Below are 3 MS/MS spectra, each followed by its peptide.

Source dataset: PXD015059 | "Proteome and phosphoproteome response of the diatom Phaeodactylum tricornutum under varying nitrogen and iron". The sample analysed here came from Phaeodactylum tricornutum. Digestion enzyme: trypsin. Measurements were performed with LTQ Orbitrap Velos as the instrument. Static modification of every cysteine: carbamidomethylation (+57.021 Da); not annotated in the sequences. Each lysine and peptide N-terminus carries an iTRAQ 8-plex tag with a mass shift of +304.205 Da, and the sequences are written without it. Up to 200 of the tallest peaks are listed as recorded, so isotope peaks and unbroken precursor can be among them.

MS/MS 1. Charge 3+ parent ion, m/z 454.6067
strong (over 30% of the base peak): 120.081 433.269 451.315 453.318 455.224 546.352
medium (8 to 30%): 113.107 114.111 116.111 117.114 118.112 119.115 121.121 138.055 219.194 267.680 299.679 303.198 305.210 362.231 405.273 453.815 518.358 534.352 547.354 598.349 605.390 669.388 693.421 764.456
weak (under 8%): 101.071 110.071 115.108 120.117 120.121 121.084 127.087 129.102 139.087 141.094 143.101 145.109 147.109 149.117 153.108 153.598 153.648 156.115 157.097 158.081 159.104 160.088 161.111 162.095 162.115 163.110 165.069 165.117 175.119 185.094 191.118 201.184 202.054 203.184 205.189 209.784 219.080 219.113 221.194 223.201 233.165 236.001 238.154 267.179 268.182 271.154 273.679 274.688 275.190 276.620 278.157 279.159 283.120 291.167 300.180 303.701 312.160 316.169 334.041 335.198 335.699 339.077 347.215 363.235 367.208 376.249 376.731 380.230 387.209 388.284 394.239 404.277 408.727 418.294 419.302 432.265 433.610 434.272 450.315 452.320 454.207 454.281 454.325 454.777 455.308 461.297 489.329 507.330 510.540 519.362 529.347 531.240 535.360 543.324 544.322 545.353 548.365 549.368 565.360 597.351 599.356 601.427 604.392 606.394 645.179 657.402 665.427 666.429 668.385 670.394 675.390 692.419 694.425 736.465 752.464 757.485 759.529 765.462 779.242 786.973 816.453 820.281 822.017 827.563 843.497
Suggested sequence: GALFAM(+15.99)K (confidence 0.99)
Mods: oxidation on M6
Explained intensity: 59%
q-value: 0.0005
Interpreted peaks:
- y1, 451.315
- y2, 598.349
- y2(2+), 299.679
- y3, 669.388
- y3(2+), 335.198
- y4, 816.453
- y4(2+), 408.727
- b1, 362.231
- b2, 433.269
- b3, 546.352
- b4, 693.421
- b5, 764.456
- y2-CH4SO, 534.352
- y2-CH4SO(2+), 267.680
- y2-NH3(2+), 291.167
- y3-CH4SO, 605.390
- y3-CH4SO(2+), 303.198
- y4-CH4SO(2+), 376.731
- a2, 405.273
- a3, 518.358
- a4, 665.427
- a5, 736.465
- int. FA-CO, 191.118
- int. AM(+15.99), 219.080
- int. FA, 219.113
- intact tag, 305.210
- tag reporter, 113.107
- tag reporter, 114.111
- tag reporter, 115.108
- tag reporter, 116.111
- tag reporter, 117.114
- tag reporter, 118.112
- tag reporter, 119.115
- tag reporter, 120.117
- tag reporter, 120.121
- tag reporter, 121.121
- y2-CH4SO(2+) 13C, 268.182
- y2(2+) 13C, 300.180
- y3-CH4SO(2+) 13C, 303.701
- y3(2+) 13C, 335.699
- b1 13C, 363.235
- b2 13C, 434.272
- y1 13C, 452.320
- a3 13C, 519.362
- y2-CH4SO 13C, 535.360
- b3 13C, 547.354
- y2 13C, 599.356
- y3-CH4SO 13C, 606.394
- a4 13C, 666.429
- y3 13C, 670.394
- b4 13C, 694.425
- b5 13C, 765.462

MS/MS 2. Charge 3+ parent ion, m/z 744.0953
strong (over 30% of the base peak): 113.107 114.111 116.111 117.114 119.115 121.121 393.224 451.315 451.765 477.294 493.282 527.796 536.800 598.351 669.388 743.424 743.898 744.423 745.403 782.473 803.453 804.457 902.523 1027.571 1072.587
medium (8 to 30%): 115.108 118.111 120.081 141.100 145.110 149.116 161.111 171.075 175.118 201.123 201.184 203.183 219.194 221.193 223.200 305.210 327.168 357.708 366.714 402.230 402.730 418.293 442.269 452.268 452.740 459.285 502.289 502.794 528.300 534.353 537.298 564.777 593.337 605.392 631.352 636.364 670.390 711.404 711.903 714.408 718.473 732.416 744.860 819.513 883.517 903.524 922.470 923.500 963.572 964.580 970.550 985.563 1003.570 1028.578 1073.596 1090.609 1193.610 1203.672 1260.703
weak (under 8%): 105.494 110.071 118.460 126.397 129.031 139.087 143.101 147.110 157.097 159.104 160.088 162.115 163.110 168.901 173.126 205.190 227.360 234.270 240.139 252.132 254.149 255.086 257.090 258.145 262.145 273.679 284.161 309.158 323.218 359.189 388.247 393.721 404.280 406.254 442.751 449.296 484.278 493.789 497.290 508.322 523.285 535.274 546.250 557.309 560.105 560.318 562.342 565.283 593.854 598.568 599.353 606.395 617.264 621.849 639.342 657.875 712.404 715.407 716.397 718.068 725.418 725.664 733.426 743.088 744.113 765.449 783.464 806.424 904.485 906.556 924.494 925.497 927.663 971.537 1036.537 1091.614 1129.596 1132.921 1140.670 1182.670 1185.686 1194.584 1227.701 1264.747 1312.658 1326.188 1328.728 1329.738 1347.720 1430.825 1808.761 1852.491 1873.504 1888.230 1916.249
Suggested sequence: TAPGTAVTSLGSTLAM(+15.99)K (confidence 0.99)
Mods: oxidation on M16
Explained intensity: 48%
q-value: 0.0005
Interpreted peaks:
- y1, 451.315
- y2, 598.351
- y3, 669.388
- y4, 782.473
- y5, 883.517
- y5(2+), 442.269
- y6, 970.550
- y7, 1027.571
- y8, 1140.670
- y9, 1227.701
- y10, 1328.728
- y11(2+), 714.408
- b1, 406.254
- b2, 477.294
- b5, 732.416
- b6, 803.453
- b7, 902.523
- b8, 1003.570
- b9, 1090.609
- b10, 1203.672
- b11, 1260.703
- b12, 1347.720
- y2-CH4SO, 534.353
- y3-CH4SO, 605.392
- y4-CH4SO, 718.473
- y4-NH3, 765.449
- y6-CH4SO, 906.556
- y7-CH4SO, 963.572
- y16-NH3(2+), 904.485
- b2-H2O, 459.285
- b8-H2O, 985.563
- b9-H2O, 1072.587
- b10-H2O, 1185.686
- b12-H2O, 1329.738
- a2, 449.296
- int. VT-CO, 173.126
- int. VT, 201.123
- int. SLG, 258.145
- int. AVTS, 359.189
- intact tag, 305.210
- tag reporter, 113.107
- tag reporter, 114.111
- tag reporter, 115.108
- tag reporter, 116.111
- tag reporter, 117.114
- tag reporter, 118.111
- tag reporter, 119.115
- tag reporter, 121.121
- y2 13C, 599.353
- y3-CH4SO 13C, 606.395
- y3 13C, 670.390
- b5 13C, 733.426
- b6 13C, 804.457
- b7 13C, 903.524
- y7-CH4SO 13C, 964.580
- y7 13C, 1028.578
- b9-H2O 13C, 1073.596
- b9 13C, 1091.614

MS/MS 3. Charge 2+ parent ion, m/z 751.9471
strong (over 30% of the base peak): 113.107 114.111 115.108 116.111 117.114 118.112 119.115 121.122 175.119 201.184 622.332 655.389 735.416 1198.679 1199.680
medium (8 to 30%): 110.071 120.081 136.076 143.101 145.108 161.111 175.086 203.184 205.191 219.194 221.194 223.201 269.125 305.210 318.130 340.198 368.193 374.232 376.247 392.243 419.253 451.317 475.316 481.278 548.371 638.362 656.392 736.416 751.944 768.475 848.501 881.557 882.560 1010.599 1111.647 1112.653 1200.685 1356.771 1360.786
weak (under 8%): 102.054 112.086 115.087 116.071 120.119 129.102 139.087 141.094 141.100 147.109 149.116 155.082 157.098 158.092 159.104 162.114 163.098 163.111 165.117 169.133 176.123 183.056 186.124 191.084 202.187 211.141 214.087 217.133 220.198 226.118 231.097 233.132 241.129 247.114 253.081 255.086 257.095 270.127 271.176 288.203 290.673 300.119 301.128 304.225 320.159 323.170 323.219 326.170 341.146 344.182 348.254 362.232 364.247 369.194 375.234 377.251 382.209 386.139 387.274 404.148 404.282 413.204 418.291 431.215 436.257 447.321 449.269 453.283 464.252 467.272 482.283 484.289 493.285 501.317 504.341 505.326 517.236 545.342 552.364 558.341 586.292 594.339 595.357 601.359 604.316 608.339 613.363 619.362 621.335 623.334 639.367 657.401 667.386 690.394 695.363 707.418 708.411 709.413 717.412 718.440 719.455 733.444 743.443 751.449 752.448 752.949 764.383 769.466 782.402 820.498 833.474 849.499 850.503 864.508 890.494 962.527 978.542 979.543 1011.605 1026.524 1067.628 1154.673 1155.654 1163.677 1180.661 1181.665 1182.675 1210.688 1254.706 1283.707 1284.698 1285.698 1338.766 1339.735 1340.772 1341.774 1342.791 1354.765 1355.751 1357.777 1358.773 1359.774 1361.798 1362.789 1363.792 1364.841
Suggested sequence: STELIPGNVLR (confidence 0.99)
Mods: only the fixed ones
Explained intensity: 64%
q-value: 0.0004
Interpreted peaks:
- y1, 175.119
- y2, 288.203
- y3, 387.274
- y4, 501.317
- y5, 558.341
- y6, 655.389
- y7, 768.475
- y8, 881.557
- y9, 1010.599
- y10, 1111.647
- b1, 392.243
- b2, 493.285
- b3, 622.332
- b4, 735.416
- b5, 848.501
- y1-NH3, 158.092
- y2-NH3, 271.176
- y4-NH3, 484.289
- y6-NH3, 638.362
- b3-H2O, 604.316
- b4-H2O, 717.412
- b9-NH3, 1198.679
- a1, 364.247
- a3, 594.339
- precursor-NH3(2+), 743.443
- precursor(2+), 751.944
- int. PGN, 269.125
- int. TEL-H2O, 326.170
- int. TEL, 344.182
- int. PGNV, 368.193
- int. IPGN, 382.209
- int. PGNVL, 481.278
- imm(E), 102.054
- imm(R-NH3), 112.086
- intact tag, 305.210
- tag reporter, 113.107
- tag reporter, 114.111
- tag reporter, 115.108
- tag reporter, 116.111
- tag reporter, 117.114
- tag reporter, 118.112
- tag reporter, 119.115
- tag reporter, 120.119
- tag reporter, 121.122
- y1 13C, 176.123
- int. PGN 13C, 270.127
- int. PGNV 13C, 369.194
- int. PGNVL 13C, 482.283
- b3 13C, 623.334
- y6-NH3 13C, 639.367
- y6 13C, 656.392
- y6 13C2, 657.401
- b4 13C, 736.416
- precursor(2+) 13C, 752.448
- precursor(2+) 13C2, 752.949
- b5 13C, 849.499
- b5 13C2, 850.503
- y8 13C, 882.560
- y9 13C, 1011.605
- y10 13C, 1112.653
- b9-NH3 13C, 1199.680
- b9-NH3 13C2, 1200.685